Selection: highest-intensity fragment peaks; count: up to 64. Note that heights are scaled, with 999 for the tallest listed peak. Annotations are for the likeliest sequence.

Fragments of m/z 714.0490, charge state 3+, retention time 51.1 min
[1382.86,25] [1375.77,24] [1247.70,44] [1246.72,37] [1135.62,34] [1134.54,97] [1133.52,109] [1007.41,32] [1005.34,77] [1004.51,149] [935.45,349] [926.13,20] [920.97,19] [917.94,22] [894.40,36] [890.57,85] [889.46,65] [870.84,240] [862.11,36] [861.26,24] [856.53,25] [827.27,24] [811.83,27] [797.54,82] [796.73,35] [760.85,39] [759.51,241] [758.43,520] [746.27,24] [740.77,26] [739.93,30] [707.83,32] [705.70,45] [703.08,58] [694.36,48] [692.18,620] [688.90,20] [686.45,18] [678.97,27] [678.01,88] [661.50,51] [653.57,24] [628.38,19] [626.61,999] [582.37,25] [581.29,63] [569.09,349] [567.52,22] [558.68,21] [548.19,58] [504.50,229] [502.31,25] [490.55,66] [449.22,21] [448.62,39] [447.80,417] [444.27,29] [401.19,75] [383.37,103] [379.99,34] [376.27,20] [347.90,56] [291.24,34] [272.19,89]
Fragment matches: y2 at 272.19, b3++ at 291.24, b4++ at 347.90, b5++ at 383.37, y3 at 401.19, b2 at 444.27, b6++ at 447.80, b7++ at 504.50, y4 at 548.19, b8++ at 569.09, b3 at 581.29, b3 isotope at 582.37, b9++ at 626.61, y5 at 661.50, b10++ at 692.18, b4 at 694.36, y6 at 758.43, y6 isotope at 759.51, b13++ at 870.84, y7 at 889.46, b6 at 894.40, b14++ at 935.45, y8 at 1004.51, y8 isotope at 1005.34, y9 at 1133.52, y9 isotope at 1134.54, y10 at 1246.72, y11 at 1375.77, b10 at 1382.86
Match: (tmt)-TLHLAEIEDMPLFEPR
Chance of being right: 99%
Theoretical neutral mass: 2139.1237 Da; Error: +0.7 ppm; Matched intensity: 81%; Bond coverage: 13 of 15; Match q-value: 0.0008; Termini: one end was not made by the enzyme; Residues whose order the peaks leave open: T1-L2, P15-R16

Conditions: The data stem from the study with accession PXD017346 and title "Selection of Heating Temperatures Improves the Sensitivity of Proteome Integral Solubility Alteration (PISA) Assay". The sample is from Homo sapiens. The study evaluates how the choice of heating temperatures affects the sensitivity of the proteome integral solubility alteration (PISA) thermal shift assay. Human cell line lysate was treated with a ligand (here 10 mM NAD) or control, heated at selected temperatures (52 and 54 °C), and the soluble fractions were compared by TMT-based quantitative proteomics. Conditions of this sample: material: cell line lysate. The peptides result from digestion with trypsin. The fragmentation method was CID, and the measurements were made on Orbitrap Fusion. Fragment m/z values are accurate only to about 0.5.